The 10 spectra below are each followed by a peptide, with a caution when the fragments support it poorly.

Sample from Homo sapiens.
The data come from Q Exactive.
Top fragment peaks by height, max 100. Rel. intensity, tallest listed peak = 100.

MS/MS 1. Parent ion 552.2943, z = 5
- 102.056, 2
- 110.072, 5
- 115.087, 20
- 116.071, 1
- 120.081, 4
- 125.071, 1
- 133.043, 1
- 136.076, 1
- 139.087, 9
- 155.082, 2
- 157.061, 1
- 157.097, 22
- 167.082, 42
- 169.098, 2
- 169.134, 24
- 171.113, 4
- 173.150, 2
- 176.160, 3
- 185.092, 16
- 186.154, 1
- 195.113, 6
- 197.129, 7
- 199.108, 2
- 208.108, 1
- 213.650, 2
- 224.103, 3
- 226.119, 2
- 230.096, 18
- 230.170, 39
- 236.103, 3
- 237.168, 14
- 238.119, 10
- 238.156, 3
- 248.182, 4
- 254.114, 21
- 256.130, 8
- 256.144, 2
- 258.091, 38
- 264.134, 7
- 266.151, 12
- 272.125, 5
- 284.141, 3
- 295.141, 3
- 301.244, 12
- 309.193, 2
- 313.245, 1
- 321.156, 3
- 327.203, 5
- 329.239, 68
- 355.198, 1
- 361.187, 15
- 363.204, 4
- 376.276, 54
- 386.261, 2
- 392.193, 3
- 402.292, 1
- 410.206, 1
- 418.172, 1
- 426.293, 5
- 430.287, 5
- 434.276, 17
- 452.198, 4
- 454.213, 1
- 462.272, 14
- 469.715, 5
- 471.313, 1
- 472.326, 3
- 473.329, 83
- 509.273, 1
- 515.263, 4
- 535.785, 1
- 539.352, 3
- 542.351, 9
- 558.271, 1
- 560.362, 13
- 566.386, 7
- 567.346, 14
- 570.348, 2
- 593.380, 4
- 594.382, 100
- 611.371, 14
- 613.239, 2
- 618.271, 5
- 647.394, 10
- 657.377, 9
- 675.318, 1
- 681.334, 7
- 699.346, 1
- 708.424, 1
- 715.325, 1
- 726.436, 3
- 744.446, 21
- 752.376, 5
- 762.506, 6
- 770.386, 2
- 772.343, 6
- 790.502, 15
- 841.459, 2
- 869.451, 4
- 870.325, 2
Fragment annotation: none made
Candidate sequences: no peptide assigned

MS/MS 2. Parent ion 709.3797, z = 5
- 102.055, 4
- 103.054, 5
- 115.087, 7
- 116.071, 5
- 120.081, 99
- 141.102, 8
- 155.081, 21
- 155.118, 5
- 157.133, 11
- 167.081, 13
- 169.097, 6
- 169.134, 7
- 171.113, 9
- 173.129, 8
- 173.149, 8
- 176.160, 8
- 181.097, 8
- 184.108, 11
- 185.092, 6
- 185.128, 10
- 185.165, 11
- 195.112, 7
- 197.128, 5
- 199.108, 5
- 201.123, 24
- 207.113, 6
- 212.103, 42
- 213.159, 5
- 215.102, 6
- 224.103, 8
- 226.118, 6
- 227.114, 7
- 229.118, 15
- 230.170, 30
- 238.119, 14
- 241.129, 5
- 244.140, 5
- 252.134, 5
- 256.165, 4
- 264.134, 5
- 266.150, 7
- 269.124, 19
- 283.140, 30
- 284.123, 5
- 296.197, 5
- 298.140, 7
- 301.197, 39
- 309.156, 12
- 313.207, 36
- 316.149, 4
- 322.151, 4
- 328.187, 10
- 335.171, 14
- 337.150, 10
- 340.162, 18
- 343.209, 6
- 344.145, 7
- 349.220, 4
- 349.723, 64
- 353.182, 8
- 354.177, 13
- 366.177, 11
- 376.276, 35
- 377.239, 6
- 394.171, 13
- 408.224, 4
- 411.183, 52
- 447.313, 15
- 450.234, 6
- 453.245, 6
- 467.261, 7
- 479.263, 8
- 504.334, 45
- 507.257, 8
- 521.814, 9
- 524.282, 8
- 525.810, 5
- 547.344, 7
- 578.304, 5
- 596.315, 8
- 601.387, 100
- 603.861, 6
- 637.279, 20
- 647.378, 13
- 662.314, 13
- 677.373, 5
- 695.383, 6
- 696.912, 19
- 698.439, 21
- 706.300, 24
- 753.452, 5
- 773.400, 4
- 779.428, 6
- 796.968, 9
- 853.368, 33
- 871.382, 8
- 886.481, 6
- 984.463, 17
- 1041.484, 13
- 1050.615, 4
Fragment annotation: [(102.055, "E immonium"), (120.081, "F immonium"), (155.081, "internal-GP"), (157.133, "internal-AL-CO"), (171.113, "internal-LG"), (173.129, "internal-SL-CO"), (181.097, "internal-PT-H2O"), (184.108, "internal-PN-CO"), (185.128, "internal-AL"), (185.165, "internal-LV-CO"), (195.112, "internal-PP"), (199.108, "internal-PT"), (201.123, "internal-SL"), (212.103, "internal-PN"), (213.159, "internal-LV"), (215.102, "internal-VD"), (226.118, "internal-PGA"), (229.118, "internal-DL"), (230.170, "whole tag"), (244.140, "internal-SR"), (252.134, "internal-PGP"), (256.165, "internal-AAL"), (269.124, "internal-GPN"), (283.140, "internal-PNA"), (298.140, "internal-LDS-H2O"), (301.197, "y4++"), (316.149, "internal-LDS"), (328.187, "internal-LVD"), (340.162, "internal-GPNA"), (343.209, "internal-VSR"), (344.145, "internal-DLD"), (349.723, "y5++"), (353.182, "internal-PGPT"), (354.177, "internal-PNAA"), (376.276, "y1+"), (411.183, "b1+"), (447.313, "y2+"), (450.234, "internal-PGPTP"), (467.261, "internal-PNAAL"), (504.334, "y3+"), (525.810, "y9++"), (601.387, "y4+"), (603.861, "y10++"), (637.279, "b3+"), (647.378, "y11++"), (696.912, "y12++"), (698.439, "y5+"), (706.300, "b4-H2O+"), (753.452, "y13++"), (773.400, "b5-H3PO4+"), (796.968, "y14++"), (853.368, "b5-H2O+"), (871.382, "b5+"), (886.481, "b6-H3PO4+"), (984.463, "b6+"), (1041.484, "b7+"), (1050.615, "y9+")]
Candidate sequences:
1. [TMT6plex]-T[Phospho]PESFLGPNAALVDLDSLVSRPGPTPPGAK[TMT6plex] with an M+1 precursor [98%]
Organism: Homo sapiens | Order not fixed by the main ion series: P2-E3, S4-F5, P8-D16, P22-T25

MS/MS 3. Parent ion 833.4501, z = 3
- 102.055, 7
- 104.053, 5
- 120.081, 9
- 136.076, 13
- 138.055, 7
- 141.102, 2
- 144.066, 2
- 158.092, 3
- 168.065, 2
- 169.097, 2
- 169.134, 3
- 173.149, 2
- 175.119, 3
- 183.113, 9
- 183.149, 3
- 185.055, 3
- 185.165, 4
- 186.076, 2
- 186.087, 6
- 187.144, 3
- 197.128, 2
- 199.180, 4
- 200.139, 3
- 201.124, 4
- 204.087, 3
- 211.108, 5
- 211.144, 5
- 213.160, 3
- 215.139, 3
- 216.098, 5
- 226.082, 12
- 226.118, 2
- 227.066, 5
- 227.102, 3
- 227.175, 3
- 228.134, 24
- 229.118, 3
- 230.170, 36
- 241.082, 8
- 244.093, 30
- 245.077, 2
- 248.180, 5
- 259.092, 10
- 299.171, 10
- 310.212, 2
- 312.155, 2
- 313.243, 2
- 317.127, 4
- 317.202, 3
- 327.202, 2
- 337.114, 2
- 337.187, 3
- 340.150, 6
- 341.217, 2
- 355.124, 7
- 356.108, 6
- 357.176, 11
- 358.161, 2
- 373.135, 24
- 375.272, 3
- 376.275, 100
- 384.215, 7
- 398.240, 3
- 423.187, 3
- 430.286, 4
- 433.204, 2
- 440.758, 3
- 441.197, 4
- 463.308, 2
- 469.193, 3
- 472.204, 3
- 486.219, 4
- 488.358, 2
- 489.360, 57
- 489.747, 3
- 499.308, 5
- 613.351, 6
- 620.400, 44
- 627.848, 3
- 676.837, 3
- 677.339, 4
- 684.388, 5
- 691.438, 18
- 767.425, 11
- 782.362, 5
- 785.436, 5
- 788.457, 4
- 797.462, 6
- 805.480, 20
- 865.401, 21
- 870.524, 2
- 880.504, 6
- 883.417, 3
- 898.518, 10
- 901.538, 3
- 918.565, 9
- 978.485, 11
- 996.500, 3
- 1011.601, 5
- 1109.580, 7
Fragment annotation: [(102.055, "E immonium"), (104.053, "M immonium"), (158.092, "internal-NA-CO"), (185.165, "internal-VL-CO"), (186.087, "internal-NA"), (187.144, "internal-TI-CO"), (197.128, "internal-TI-H2O"), (199.180, "internal-II-CO"), (200.139, "internal-IN-CO"), (201.124, "internal-EV-CO"), (211.108, "internal-EV-H2O"), (213.160, "internal-VL"), (215.139, "internal-TI"), (216.098, "internal-NE-CO"), (226.082, "internal-NE-H2O"), (227.175, "internal-II"), (228.134, "internal-IN"), (229.118, "internal-EV"), (230.170, "whole tag"), (241.082, "internal-EE-H2O"), (244.093, "internal-NE"), (259.092, "internal-EE"), (299.171, "internal-LNA"), (317.127, "internal-NAM"), (317.202, "b1+"), (327.202, "internal-VLN"), (340.150, "internal-EEV-H2O"), (341.217, "internal-IIN"), (355.124, "internal-NEE-H2O"), (357.176, "internal-INE"), (358.161, "internal-EEV"), (373.135, "internal-NEE"), (376.275, "y1+"), (398.240, "internal-VLNA"), (430.286, "b2+"), (472.204, "internal-NEEV"), (486.219, "internal-INEE"), (489.360, "y2+"), (499.308, "b3-H3PO4+"), (613.351, "b4-H3PO4+"), (620.400, "y3+"), (684.388, "b5-H3PO4+"), (691.438, "y4+"), (782.362, "b5+"), (785.436, "b6-H3PO4+"), (788.457, "y5-NH3+"), (805.480, "y5+"), (865.401, "b6-H2O+"), (883.417, "b6+"), (898.518, "b7-H3PO4+"), (901.538, "y6-NH3+"), (918.565, "y6+"), (978.485, "b7-H2O+"), (996.500, "b7+"), (1011.601, "b8-H3PO4+"), (1109.580, "b8+")]
Candidate sequences:
1. [TMT6plex]-SLS[Phospho]NATIINEEVLNAMLK[TMT6plex] [99%]
Precursor error: +0.6 ppm | Organism: Homo sapiens | Order not fixed by the main ion series: S3-A5, N9-V12

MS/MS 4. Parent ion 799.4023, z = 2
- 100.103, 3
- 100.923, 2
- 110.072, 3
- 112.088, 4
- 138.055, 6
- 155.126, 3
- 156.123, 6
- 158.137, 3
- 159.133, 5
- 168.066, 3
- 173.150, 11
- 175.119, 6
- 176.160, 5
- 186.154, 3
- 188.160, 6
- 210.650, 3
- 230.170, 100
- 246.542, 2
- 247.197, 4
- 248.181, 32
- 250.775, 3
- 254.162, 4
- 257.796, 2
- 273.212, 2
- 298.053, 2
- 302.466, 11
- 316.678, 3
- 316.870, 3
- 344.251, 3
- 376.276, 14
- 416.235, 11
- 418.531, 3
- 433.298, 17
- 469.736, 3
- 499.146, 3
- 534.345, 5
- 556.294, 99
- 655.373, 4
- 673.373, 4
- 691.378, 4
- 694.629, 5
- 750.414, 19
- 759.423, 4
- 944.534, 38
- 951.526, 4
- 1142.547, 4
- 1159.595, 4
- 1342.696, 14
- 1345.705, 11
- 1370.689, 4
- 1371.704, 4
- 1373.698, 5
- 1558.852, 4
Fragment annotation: [(112.088, "R-NH3 immonium"), (230.170, "whole tag"), (376.276, "y1+"), (416.235, "b2+"), (433.298, "y2+"), (556.294, "b4-H3PO4+"), (673.373, "y4-H2O+"), (691.378, "y4+"), (750.414, "prec-H3PO4++"), (944.534, "y6+")]
Candidate sequences:
1. [TMT6plex]-GEGT[Phospho]PREEGK[TMT6plex] [99%]
Precursor error: -0.9 ppm | Organism: Homo sapiens | Order not fixed by the main ion series: G1-E2, G3-T4, P5-R6

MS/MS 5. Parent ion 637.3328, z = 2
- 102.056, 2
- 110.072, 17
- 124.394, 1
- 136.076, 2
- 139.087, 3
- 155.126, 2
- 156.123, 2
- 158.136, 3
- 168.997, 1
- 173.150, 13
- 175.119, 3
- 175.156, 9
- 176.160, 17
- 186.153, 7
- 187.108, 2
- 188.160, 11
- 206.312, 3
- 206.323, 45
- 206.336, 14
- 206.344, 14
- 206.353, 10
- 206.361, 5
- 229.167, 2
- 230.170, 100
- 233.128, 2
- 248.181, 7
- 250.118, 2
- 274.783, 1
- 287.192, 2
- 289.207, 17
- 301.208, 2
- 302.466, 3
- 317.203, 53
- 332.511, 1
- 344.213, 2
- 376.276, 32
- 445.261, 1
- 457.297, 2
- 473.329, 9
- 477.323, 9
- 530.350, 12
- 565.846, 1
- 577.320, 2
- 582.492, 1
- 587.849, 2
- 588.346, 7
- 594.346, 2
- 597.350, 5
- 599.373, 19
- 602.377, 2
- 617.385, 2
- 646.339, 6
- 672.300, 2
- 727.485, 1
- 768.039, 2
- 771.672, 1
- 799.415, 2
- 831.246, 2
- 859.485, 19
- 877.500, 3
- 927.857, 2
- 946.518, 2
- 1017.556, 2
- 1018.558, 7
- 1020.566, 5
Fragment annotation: [(136.076, "Y immonium"), (230.170, "whole tag"), (289.207, "a1+"), (317.203, "b1+"), (376.276, "y1+"), (473.329, "y2+"), (530.350, "y3+"), (577.320, "b3+"), (588.346, "prec-H3PO4++"), (599.373, "y4-H3PO4+"), (646.339, "b4-H3PO4+"), (859.485, "y6-H3PO4+")]
Candidate sequences:
1. [TMT6plex]-SPYS[Phospho]GPK[TMT6plex] [99%]
Precursor error: -0.8 ppm | Organism: Homo sapiens | Order not fixed by the main ion series: P2-Y3

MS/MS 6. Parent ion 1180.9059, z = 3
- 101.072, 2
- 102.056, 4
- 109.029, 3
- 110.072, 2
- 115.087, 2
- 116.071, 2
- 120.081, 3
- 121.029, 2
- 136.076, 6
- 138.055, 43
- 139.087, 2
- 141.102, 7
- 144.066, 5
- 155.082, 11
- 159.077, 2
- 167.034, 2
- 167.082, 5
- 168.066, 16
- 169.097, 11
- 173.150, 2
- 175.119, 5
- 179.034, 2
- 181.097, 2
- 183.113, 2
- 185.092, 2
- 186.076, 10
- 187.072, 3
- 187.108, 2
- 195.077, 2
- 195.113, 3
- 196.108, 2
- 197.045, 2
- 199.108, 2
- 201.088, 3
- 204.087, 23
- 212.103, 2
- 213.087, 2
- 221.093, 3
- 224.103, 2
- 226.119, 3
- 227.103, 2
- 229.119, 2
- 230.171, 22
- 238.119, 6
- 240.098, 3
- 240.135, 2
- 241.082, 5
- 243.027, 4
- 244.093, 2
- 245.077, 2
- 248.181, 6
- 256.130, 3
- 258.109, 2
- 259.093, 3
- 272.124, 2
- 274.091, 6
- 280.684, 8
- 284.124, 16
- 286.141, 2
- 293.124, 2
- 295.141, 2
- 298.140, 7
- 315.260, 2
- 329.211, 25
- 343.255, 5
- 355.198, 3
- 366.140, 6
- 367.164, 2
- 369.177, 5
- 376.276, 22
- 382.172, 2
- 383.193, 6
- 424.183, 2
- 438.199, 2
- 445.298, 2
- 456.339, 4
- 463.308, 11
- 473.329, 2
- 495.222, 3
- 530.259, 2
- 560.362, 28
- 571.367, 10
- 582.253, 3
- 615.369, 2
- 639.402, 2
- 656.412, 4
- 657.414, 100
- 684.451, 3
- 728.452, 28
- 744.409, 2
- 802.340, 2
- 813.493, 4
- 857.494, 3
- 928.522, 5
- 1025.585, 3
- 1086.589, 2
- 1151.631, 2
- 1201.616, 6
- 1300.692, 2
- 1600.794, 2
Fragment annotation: none made
Candidate sequences: unknown

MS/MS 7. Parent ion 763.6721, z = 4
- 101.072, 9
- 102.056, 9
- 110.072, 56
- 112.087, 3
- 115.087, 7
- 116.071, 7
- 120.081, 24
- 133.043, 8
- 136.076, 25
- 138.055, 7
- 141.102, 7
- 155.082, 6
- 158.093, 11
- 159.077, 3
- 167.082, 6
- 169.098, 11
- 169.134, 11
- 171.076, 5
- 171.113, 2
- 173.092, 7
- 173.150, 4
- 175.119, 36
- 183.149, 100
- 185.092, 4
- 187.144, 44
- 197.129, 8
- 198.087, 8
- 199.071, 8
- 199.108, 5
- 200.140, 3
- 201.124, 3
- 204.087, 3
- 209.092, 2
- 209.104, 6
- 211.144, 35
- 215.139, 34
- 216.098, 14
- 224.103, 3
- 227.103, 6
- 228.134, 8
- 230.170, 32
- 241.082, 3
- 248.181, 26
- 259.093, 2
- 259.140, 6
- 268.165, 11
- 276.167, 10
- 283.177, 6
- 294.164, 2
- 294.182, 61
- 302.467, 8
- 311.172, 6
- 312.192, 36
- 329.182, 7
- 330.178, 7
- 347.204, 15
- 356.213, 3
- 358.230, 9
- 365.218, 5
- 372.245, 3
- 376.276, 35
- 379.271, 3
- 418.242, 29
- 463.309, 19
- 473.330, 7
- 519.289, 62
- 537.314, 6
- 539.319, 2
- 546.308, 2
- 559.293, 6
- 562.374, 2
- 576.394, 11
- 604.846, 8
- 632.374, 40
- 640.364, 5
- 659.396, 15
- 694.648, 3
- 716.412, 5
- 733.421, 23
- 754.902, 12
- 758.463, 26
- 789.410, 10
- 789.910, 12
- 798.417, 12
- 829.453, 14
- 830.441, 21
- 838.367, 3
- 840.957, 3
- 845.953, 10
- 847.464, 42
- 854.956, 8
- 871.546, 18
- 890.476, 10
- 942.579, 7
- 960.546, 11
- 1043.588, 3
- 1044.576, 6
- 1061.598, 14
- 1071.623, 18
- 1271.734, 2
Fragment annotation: [(101.072, "Q immonium"), (102.056, "E immonium"), (110.072, "H immonium"), (112.087, "R-NH3 immonium"), (141.102, "internal-AP-CO"), (155.082, "internal-TA-H2O"), (158.093, "y1-NH3+"), (169.098, "internal-AP"), (173.092, "internal-TA"), (175.119, "y1+"), (183.149, "internal-PI-CO"), (187.144, "internal-TL-CO"), (197.129, "internal-TL-H2O"), (198.087, "internal-NT-H2O"), (200.140, "internal-LN-CO"), (201.124, "internal-SL"), (209.104, "internal-HA"), (211.144, "internal-PI"), (215.139, "internal-TL"), (216.098, "internal-NT"), (228.134, "internal-LN"), (230.170, "whole tag"), (259.140, "y2-NH3+"), (276.167, "y2+"), (294.182, "internal-PIT-H2O"), (311.172, "internal-TLN-H2O"), (312.192, "internal-PIT"), (329.182, "internal-TLN"), (330.178, "y3-NH3+"), (347.204, "y3+"), (358.230, "b1+"), (418.242, "y4+"), (519.289, "y5+"), (539.319, "internal-PITLN"), (546.308, "b3+"), (604.846, "b9++"), (632.374, "y6+"), (640.364, "b10++"), (659.396, "b4+"), (733.421, "y7+"), (754.902, "b12++"), (758.463, "b5+"), (789.410, "b13-H2O++"), (789.910, "b13-NH3++"), (798.417, "b13++"), (829.453, "y16++"), (830.441, "y8-NH3+"), (845.953, "b14-H2O++"), (847.464, "y8+"), (854.956, "b14++"), (871.546, "b6+"), (890.476, "b15++"), (942.579, "b7+"), (960.546, "y9+"), (1043.588, "y10-H2O+"), (1044.576, "y10-NH3+"), (1061.598, "y10+"), (1071.623, "b8+"), (1271.734, "y12+")]
Candidate sequences:
1. [TMT6plex]-QSTLVIAEHANDSLAPITLNTITAATR with an M+1 precursor [99%]
Organism: Homo sapiens | Order not fixed by the main ion series: S2-T3, P16-I17

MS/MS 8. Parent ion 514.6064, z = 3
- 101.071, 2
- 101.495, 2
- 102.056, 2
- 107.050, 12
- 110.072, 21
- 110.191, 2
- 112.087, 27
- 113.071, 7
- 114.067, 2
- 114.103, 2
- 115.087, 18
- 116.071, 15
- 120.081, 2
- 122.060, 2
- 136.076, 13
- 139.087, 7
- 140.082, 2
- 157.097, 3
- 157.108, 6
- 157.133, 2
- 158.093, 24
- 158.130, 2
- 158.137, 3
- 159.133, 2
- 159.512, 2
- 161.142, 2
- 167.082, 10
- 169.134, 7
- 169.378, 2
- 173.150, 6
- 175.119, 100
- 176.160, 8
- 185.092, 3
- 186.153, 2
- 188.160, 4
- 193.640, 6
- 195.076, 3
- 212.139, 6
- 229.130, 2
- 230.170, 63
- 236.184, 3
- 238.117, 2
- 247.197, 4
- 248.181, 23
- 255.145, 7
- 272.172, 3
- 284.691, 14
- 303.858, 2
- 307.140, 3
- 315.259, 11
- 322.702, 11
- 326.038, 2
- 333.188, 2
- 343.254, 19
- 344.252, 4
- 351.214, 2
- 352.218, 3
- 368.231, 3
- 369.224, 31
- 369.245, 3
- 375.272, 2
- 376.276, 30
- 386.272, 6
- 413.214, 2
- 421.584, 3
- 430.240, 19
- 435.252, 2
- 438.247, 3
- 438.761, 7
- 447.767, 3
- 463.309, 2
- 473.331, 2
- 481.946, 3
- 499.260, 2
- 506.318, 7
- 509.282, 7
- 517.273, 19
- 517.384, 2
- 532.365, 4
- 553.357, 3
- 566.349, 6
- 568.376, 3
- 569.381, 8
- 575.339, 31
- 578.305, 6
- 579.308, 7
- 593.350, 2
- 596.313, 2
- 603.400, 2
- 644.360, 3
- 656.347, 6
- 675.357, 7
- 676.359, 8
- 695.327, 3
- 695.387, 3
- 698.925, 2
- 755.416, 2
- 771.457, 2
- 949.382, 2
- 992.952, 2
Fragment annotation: [(112.087, "R-NH3 immonium"), (136.076, "Y immonium"), (157.108, "y1-H2O+"), (158.093, "y1-NH3+"), (175.119, "y1+"), (229.130, "y2-NH3+"), (230.170, "whole tag"), (315.259, "a1+"), (333.188, "y3+"), (343.254, "b1+"), (344.252, "b1+ M+1"), (413.214, "y4-NH3+"), (430.240, "y4+"), (435.252, "y8++"), (481.946, "prec-H3PO4+++"), (499.260, "y5-H2O+"), (506.318, "b2+"), (517.273, "y5+"), (575.339, "b3-H3PO4+"), (596.313, "b8-H2O++"), (656.347, "y6-NH3+"), (755.416, "y7-NH3+"), (771.457, "b5-H3PO4+")]
Candidate sequences:
1. [TMT6plex]-IYS[Phospho]PVRSPSAR [99%]
Precursor error: +0.5 ppm | Organism: Homo sapiens | Order not fixed by the main ion series: P4-R6, S9-A10

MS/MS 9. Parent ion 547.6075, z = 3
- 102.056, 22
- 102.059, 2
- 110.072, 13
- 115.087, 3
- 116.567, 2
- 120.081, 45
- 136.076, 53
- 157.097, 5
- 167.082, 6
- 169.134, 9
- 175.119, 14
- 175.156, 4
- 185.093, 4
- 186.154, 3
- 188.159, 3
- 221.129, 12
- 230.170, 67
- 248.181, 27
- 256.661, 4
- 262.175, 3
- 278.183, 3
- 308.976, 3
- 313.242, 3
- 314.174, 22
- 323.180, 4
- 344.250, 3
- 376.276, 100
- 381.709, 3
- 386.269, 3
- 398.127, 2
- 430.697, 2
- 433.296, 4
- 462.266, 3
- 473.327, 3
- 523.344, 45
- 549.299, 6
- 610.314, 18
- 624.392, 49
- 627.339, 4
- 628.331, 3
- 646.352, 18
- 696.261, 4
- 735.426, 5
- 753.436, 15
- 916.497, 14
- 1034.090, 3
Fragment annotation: [(102.056, "E immonium"), (120.081, "F immonium"), (136.076, "Y immonium"), (230.170, "whole tag"), (256.661, "b3-H3PO4++"), (262.175, "y2++"), (314.174, "b4-H3PO4++"), (376.276, "y1+"), (386.269, "b1+"), (523.344, "y2+"), (624.392, "y3+"), (627.339, "b4-H3PO4+"), (735.426, "y4-H2O+"), (753.436, "y4+"), (916.497, "y5+")]
Candidate sequences:
1. [TMT6plex]-RGS[Phospho]DYETFK[TMT6plex] [99%]
Precursor error: -0.4 ppm | Organism: Homo sapiens | Order not fixed by the main ion series: G2-D4

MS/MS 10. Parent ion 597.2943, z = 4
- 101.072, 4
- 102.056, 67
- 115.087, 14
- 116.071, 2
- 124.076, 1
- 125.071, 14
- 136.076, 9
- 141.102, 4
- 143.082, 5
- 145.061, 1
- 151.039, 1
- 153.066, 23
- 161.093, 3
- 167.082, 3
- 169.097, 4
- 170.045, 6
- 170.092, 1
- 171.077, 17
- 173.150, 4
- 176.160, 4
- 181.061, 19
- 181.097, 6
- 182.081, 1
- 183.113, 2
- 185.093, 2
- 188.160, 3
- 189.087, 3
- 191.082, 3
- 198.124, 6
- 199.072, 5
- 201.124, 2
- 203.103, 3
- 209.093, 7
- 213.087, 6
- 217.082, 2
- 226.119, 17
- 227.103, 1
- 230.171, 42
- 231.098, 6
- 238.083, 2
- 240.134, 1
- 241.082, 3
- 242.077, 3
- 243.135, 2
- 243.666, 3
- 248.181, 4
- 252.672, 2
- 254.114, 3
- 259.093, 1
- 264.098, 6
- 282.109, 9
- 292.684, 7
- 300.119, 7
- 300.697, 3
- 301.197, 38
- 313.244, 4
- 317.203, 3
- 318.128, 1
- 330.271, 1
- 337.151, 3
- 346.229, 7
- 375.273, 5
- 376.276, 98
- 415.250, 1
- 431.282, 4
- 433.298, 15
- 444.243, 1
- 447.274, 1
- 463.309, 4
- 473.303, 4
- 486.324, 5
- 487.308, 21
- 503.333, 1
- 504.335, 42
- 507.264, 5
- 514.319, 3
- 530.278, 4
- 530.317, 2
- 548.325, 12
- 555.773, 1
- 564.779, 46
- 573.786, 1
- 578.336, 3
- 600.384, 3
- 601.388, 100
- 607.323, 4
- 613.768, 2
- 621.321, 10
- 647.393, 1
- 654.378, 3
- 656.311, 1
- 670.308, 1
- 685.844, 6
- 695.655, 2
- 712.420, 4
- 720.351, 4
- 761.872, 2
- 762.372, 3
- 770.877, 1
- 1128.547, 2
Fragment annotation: [(101.072, "Q immonium"), (102.056, "E immonium"), (161.093, "internal-TS-CO"), (171.077, "internal-TS-H2O"), (189.087, "internal-TS"), (198.124, "internal-PQ-CO"), (199.072, "internal-SE-H2O"), (203.103, "internal-TE-CO"), (209.093, "internal-EP-H2O"), (213.087, "internal-TE-H2O"), (217.082, "internal-SE"), (226.119, "internal-PQ"), (227.103, "internal-EP"), (230.171, "whole tag"), (231.098, "internal-TE"), (243.135, "internal-IE"), (252.672, "y2++"), (292.684, "y3-NH3++"), (300.119, "internal-TSE-H2O"), (301.197, "y3++"), (317.203, "b1+"), (318.128, "internal-TSE"), (376.276, "y1+"), (444.243, "b6++"), (473.303, "b2+"), (486.324, "y2-H2O+"), (487.308, "y2-NH3+"), (504.335, "y2+"), (507.264, "b8-H3PO4++"), (564.779, "b9-H3PO4++"), (601.388, "y3+"), (613.768, "b9++"), (621.321, "b10-H3PO4++"), (654.378, "b4-NH3+"), (670.308, "b10++"), (685.844, "b11-H3PO4++"), (712.420, "y4-H2O+"), (1128.547, "b9-H3PO4+")]
Candidate sequences:
1. [TMT6plex]-SRPTSEGS[Phospho]DIESTEPQK[TMT6plex] [85%]
2. [TMT6plex]-SRPTS[Phospho]EGSDIESTEPQK[TMT6plex] [10%]
Precursor error: +0.6 ppm | Organism: Homo sapiens | Order not fixed by the main ion series: P3-E6, G7-D9, E11-E14